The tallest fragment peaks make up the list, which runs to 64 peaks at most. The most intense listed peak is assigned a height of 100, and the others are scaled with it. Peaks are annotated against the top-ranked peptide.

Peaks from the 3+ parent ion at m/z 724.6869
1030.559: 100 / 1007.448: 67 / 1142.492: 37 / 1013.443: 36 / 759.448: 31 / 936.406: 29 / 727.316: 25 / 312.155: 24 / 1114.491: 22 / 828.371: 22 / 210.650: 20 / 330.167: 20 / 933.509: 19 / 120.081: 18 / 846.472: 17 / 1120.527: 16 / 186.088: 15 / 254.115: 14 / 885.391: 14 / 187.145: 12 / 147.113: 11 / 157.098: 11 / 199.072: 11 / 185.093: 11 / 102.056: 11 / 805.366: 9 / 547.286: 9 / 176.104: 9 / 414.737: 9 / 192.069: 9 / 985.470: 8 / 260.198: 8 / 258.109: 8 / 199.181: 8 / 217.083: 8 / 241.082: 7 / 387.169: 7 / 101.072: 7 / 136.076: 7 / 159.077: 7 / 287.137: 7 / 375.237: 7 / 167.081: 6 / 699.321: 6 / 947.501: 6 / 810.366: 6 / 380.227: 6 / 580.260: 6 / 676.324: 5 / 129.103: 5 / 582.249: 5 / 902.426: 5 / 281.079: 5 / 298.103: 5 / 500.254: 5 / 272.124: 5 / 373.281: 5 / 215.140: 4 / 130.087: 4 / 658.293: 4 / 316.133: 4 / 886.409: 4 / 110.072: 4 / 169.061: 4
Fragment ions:
| m/z | ion |
|---|---|
| 147.113 | y(1) +K |
| 260.198 | y(2) +L |
| 373.281 | y(3) +L |
| 187.145 | y(3)++ |
| 759.448 | y(7) |
| 380.227 | y(7)++ |
| 846.472 | y(8) +S |
| 933.509 | y(9) +S |
| 1030.559 | y(10) +P |
| 580.260 | b(4) |
| 727.316 | b(5) +F |
| 828.371 | b(6) +T |
| 885.391 | b(7) +G |
| 1013.443 | b(8) +Q |
| 1142.492 | b(9) +E |
| 129.103 | y(1)-H2O |
| 130.087 | y(1)-NH3 |
| 414.737 | y(8)-H2O++ |
| 810.366 | b(6)-H2O |
| 157.098 | internal PS-CO |
| 159.077 | internal TG |
| 167.081 | internal PS-H2O |
| 185.093 | internal PS |
| 186.088 | internal GQ |
| 254.115 | internal PSS-H2O |
| 258.109 | internal QE |
| 272.124 | internal PSS |
| 287.137 | internal TGQ |
| 316.133 | internal PSM |
| 387.169 | internal PSMA |
| 500.254 | internal PSMAL |
| 101.072 | Imm-Q |
| 102.056 | Imm-E |
| 120.081 | Imm-F |
| 136.076 | Imm-Y |
Proposed sequence: MREYFTGQEPSSPSMALLK
Conf.: 0.99
Other candidates: none close
Calculated monoisotopic mass: 2171.0391 Da
Share of listed intensity explained: 60%
Protein match: Bacilliredoxin BrxA (brxA, P54170)
Protein positions: 93-111
Residues the ladder does not order: M1-Y4, P13-A16

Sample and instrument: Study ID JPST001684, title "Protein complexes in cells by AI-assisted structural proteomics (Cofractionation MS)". Material from Bacillus subtilis subsp. subtilis str. 168 was analysed. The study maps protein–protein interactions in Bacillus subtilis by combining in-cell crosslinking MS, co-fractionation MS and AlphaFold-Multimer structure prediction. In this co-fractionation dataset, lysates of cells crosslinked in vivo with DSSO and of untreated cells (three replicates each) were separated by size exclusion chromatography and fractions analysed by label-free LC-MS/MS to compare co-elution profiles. Sample conditions: strain: 168. Digestion of the proteins employed trypsin. Spectra from Q Exactive.